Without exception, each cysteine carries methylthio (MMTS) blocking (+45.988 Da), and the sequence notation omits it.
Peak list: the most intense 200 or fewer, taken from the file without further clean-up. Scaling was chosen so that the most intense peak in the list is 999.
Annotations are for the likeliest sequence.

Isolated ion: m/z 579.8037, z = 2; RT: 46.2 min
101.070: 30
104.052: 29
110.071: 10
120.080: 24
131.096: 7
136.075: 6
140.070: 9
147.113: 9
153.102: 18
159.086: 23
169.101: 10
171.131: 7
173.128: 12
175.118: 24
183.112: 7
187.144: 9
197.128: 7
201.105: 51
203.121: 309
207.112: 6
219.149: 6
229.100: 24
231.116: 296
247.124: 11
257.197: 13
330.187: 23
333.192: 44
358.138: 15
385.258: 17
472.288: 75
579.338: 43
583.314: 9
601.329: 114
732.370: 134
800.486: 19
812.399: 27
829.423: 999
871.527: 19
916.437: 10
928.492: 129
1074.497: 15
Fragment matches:
* 175.118 = y1+
* 385.258 = y3+
* 472.288 = y4+
* 601.329 = y5+
* 732.370 = y6+
* 829.423 = y7+
* 928.492 = y8+
* 231.116 = b2+
* 330.187 = b3+
* 583.314 = y5-H2O+
* 812.399 = y7-NH3+
* 203.121 = a2+
* 197.128 = int. VP
* 201.105 = int. PM-CO
* 229.100 = int. PM
* 104.052 = immonium M
Possible identities:
1. MVVPMESPIR	very high, 99%
Molecular formula: C50H87N13O14S2 | Share of listed intensity explained: 86% | Cleavages seen: 7 of 9 | Observed mass: 1157.593 Da

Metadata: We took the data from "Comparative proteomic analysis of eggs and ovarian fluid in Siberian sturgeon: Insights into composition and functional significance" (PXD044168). The sample analysed here came from Acipenser baerii. The peptides come from proteins digested with trypsin. MS/MS acquired on Orbitrap Exploris 480.